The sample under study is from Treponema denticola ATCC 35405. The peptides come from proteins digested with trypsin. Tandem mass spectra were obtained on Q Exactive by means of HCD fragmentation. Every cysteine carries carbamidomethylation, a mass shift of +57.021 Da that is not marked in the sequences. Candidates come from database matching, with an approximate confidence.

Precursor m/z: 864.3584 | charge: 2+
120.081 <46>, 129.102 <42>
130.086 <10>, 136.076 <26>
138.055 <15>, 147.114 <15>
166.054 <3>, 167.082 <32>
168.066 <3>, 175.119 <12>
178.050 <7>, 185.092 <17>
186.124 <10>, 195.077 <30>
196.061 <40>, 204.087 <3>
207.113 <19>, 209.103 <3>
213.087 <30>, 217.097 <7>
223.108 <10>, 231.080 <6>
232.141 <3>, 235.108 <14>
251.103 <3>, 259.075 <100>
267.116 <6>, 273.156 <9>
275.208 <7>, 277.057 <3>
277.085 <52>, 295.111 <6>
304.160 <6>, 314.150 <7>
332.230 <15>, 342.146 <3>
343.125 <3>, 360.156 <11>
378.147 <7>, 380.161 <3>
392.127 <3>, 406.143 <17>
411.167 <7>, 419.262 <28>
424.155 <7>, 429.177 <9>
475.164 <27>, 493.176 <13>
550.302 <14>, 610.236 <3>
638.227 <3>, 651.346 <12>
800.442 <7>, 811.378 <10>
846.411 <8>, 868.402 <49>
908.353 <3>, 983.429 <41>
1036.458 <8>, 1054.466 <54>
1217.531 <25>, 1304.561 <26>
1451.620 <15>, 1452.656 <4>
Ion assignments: 147.11 [y1], 275.21 [y2], 332.23 [y3], 419.26 [y4], 550.30 [y5], 651.35 [y6], 811.38 [y7], 868.40 [y8], 983.43 [y9], 1054.47 [y10], 1217.53 [y11], 1304.56 [y12], 1451.62 [y13], 277.09 [b2], 424.16 [b3], 129.10 [y1-H2O], 130.09 [y1-NH3], 1036.46 [y10-H2O], 213.09 [b2-CH4SO], 259.08 [b2-H2O], 360.16 [b3-CH4SO], 406.14 [b3-H2O], 493.18 [b4-H2O], 186.12 [internal GK], 207.11 [internal FS-CO], 217.10 [internal FS-H2O], 223.11 [internal SY-CO], 235.11 [internal FS], 251.10 [internal SY], 267.12 [internal M(ox)F-CO], 273.16 [internal SGK], 295.11 [internal M(ox)F], 120.08 [immonium F], 136.08 [immonium Y]
Top candidate: EM(ox)FSYADGCTMSGKK
Est. probability: 0.99
Other candidates: nothing close
Calculated monoisotopic mass: 1726.7001 Da; Bond coverage: 13 of 14; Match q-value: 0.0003; Species: Treponema denticola; Precursor neutral mass: 1726.702 Da; Residues whose order the peaks leave open: E1-M2